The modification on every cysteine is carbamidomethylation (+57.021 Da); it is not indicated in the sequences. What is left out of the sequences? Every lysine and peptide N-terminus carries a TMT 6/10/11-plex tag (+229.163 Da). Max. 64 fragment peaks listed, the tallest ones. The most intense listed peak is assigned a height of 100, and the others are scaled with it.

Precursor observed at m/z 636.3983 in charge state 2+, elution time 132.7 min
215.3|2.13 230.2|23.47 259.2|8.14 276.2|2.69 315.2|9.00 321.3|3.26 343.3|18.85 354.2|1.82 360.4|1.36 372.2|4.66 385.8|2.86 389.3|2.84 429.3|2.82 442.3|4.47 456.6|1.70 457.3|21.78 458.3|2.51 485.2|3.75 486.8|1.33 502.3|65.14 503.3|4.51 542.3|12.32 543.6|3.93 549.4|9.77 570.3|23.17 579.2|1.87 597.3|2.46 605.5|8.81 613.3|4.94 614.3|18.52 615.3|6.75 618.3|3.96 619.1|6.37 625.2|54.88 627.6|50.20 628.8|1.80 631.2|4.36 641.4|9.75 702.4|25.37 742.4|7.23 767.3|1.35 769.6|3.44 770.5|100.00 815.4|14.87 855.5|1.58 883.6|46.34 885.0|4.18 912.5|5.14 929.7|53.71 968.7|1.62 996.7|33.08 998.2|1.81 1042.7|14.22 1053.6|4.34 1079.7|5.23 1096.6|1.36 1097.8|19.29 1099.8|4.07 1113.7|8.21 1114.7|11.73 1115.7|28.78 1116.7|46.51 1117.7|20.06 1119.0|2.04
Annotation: y2 +TR at 276.2, y3 +L at 389.3, y4 +L at 502.3, y5 +E at 631.2, y6 +A at 702.4, y7 +I at 815.4, y8 +N at 929.7, b1 +L at 343.3, b2 +N at 457.3, b3 +I at 570.3, b4 +A at 641.4, b5 +E at 770.5, b6 +L at 883.6, b7 +L at 996.7, b8 +T at 1097.8, y2-NH3 at 259.2, y3-NH3 at 372.2, y4-NH3 at 485.2, y5-NH3 at 614.3, y8-NH3 at 912.5, b8-H2O at 1079.7, a1 at 315.2, a2 at 429.3, a3 at 542.3, a5 at 742.4, precursor-H2O^2 at 627.6, b2 iso1 at 458.3, y4 iso1 at 503.3, y5-NH3 iso1 at 615.3
Sequence: LNIAELLTR
Certainty: 0.99
Modifications: only the fixed ones; Calculated monoisotopic mass: 1270.7812 Da; Matched intensity: 66%; Bonds covered: 8 of 8; Protein: UDP-glucuronic acid decarboxylase 1 (PAPYR_10609, A0ABQ8U5L2); Taxon: Paratrimastix pyriformis; Neutral mass: 1270.782 Da; Order not fixed by the main ion series: none

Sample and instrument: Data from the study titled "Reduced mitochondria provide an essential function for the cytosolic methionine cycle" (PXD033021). Organism: Paratrimastix pyriformis. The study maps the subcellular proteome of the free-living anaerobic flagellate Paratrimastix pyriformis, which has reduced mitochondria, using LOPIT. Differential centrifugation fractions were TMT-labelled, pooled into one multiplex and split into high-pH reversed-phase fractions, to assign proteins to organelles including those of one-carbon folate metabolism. Conditions of this sample: material: cells; tmt channels: differential centrifugation subcellular fractions (LOPIT). Proteolysis was carried out with trypsin. Fragmentation was carried out by CID, with Orbitrap Fusion as the instrument. Fragment tolerance: 0.5 m/z.